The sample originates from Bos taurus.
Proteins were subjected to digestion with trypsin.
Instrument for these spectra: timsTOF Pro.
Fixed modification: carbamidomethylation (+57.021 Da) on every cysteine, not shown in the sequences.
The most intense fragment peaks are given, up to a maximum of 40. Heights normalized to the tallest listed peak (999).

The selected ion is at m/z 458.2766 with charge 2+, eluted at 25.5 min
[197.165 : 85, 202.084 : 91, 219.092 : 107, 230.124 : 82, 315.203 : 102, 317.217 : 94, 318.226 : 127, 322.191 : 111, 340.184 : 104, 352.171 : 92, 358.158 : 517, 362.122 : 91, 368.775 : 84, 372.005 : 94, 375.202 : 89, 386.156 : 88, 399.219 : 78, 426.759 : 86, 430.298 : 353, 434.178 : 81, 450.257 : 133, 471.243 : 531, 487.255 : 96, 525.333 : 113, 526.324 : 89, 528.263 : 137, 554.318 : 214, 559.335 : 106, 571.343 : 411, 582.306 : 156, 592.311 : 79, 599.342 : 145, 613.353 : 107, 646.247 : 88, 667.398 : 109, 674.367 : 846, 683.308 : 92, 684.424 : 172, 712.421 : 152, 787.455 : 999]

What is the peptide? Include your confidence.
KLDELLGK
Posterior probability: 99%
Other contenders: none found

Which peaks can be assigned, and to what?
787.46: y7+
674.37: y6+
471.24: int. LDEL
358.16: int. LDE
571.34: a5+
430.30: y4+
684.42: a6+
582.31: b5-NH3+
712.42: b6+
599.34: b5+
559.34: y5+
340.18: b3-NH3+
317.22: y3+

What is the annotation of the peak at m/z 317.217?
The ion observed at m/z 317.217 is y3+. It represents the last 3 residues (LGK), charge 1+.

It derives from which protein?
Small integral membrane protein 12 (SMIM12, A5PJ82), residues 57 to 64.